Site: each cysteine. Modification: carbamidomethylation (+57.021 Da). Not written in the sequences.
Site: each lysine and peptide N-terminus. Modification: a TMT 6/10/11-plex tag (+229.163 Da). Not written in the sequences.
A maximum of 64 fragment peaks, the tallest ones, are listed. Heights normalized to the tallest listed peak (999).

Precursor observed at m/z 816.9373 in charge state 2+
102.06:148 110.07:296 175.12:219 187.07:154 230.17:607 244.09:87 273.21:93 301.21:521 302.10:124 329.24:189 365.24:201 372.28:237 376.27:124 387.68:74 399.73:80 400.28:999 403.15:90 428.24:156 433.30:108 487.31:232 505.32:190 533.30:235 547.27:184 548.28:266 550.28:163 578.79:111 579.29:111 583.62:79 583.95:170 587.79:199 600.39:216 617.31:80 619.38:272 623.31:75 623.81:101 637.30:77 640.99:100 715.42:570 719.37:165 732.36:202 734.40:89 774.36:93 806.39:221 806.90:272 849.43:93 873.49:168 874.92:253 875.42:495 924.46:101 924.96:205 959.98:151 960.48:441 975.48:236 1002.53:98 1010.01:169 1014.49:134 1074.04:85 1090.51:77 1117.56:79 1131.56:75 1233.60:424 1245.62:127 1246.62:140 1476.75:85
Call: AVPATDDDWGK
Confidence in the match: 99%
Modified residues: only the fixed ones | Share of listed intensity explained: 31% | Cleavages seen: 7 of 10 | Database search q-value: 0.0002 | Protein: Gamma-glutamyl phosphate reductase (proA, A0ABX6NCR7) | Position in protein: 306-316 | Measured neutral mass: 1631.860 Da | Residues whose order the peaks leave open: P3-D6
Identified fragments: cleaved tag = 230.17, a1+ = 273.21, b1+ = 301.21, a2+ = 372.28, y1+ = 376.27, b2+ = 400.28, int(ATDD) = 403.15, y2+ = 433.30, y9++ = 617.31, y3+ = 619.38, y4+ = 734.40, y5+ = 849.43, b8+ = 1014.49, y9+ = 1233.60

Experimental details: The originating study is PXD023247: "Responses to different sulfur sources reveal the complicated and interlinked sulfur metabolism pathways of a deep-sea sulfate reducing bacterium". The sample comes from Oceanidesulfovibrio marinus. Conditions of this sample: run type: fraction series; strain: CS1; material: cells. Protease used: trypsin. The instrument was Q Exactive Plus, and the fragmentation method was HCD.